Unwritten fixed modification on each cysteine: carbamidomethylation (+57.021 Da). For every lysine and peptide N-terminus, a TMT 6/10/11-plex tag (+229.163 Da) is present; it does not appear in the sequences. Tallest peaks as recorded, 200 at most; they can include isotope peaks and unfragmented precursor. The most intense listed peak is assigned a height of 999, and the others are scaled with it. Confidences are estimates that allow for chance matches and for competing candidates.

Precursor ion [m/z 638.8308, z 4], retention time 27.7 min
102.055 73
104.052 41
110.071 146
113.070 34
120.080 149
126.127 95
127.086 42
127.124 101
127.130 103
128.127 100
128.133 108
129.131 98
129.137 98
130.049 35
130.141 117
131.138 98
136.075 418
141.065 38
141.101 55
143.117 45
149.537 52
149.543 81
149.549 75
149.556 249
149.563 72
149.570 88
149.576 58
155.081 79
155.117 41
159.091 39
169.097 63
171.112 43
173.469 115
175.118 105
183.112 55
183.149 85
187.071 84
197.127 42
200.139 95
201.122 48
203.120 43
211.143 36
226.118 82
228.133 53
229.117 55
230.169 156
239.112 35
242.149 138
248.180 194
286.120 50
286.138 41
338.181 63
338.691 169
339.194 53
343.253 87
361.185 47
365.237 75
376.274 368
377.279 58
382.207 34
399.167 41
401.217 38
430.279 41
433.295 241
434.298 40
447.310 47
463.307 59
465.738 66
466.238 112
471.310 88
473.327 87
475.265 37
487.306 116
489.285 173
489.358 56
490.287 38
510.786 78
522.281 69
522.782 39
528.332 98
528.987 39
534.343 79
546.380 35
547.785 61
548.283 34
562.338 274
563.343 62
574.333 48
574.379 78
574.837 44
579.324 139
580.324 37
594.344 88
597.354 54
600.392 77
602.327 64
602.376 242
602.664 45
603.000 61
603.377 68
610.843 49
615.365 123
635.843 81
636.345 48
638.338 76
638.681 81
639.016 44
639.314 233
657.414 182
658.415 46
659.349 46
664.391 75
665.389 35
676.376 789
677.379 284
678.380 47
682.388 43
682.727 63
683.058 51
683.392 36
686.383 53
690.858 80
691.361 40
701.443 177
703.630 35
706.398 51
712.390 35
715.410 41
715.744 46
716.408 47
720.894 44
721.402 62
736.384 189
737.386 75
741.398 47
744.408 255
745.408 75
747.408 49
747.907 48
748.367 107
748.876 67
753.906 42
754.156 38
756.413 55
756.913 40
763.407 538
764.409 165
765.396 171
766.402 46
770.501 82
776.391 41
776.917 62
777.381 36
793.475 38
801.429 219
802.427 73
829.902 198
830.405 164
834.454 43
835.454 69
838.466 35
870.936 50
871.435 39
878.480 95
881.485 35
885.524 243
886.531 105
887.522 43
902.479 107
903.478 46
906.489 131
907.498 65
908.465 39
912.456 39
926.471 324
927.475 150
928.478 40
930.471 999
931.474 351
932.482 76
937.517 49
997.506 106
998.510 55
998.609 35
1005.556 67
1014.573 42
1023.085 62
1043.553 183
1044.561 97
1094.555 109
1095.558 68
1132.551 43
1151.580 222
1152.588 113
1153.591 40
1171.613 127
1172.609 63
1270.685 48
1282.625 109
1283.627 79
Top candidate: IQGSEGEIQVMGPAYSPLQYR
Probability correct: 99%
PTMs: only the fixed ones | Error: -0.1 ppm | Bond coverage: 20 of 20 | Observed mass: 2551.294 Da | Order not shown by the fragments: none
Fragment assignments:
Imm-E: 102.055
Imm-M: 104.052
reporter: 126.127
GP-CO internal: 127.086
reporter: 127.124
reporter: 127.130
reporter: 128.127
reporter: 128.133
reporter: 129.131
reporter: 129.137
reporter: 130.141
reporter: 131.138
Imm-Y: 136.075
PA-CO internal: 141.101
GP internal: 155.081
PA internal: 169.097
y1: 175.118
PL-CO internal: 183.149
EG internal: 187.071
QV-CO internal: 200.139
PL internal: 211.143
GPA internal: 226.118
QV internal: 228.133
intact tag: 230.169
IQ internal: 242.149
MGP internal: 286.120
y2: 338.181
y5^2: 338.691
y5^2 iso1: 339.194
b1: 343.253
y6^2: 382.207
y3: 466.238
b2: 471.310
b3: 528.332
y9^2: 547.785
y9^2 iso1: 548.283
y4: 579.324
y4 iso1: 580.324
b4-H2O: 597.354
b4: 615.365
y5-NH3: 659.349
y5: 676.376
y5 iso1: 677.379
y5 iso2: 678.380
a5: 716.408
b5: 744.408
b5 iso1: 745.408
y6: 763.407
y6 iso1: 764.409
b6: 801.429
b6 iso1: 802.427
a7: 902.479
a7 iso1: 903.478
y7-H2O: 908.465
b7-H2O: 912.456
y7: 926.471
y7 iso1: 927.475
y7 iso2: 928.478
b7: 930.471
b7 iso1: 931.474
b7 iso2: 932.482
y8: 997.506
y8 iso1: 998.510
b8: 1043.553
b8 iso1: 1044.561
y9: 1094.555
y9 iso1: 1095.558
y10: 1151.580
y10 iso1: 1152.588
y10 iso2: 1153.591
b9: 1171.613
b9 iso1: 1172.609
b10: 1270.685
y11: 1282.625
y11 iso1: 1283.627

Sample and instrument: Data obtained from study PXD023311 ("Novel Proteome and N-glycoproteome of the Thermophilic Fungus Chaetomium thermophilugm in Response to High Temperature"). The sample is from Thermochaetoides thermophila. Sample details: strain: CGMCC 3.17990; material: mycelium; medium: CCM medium; time: 3 days growth; temperature: 30, 50 and 55 °C mixed in one TMT set; fraction: 6. Protease for the digest: trypsin. MS/MS on Q Exactive Plus, fragmentation by HCD.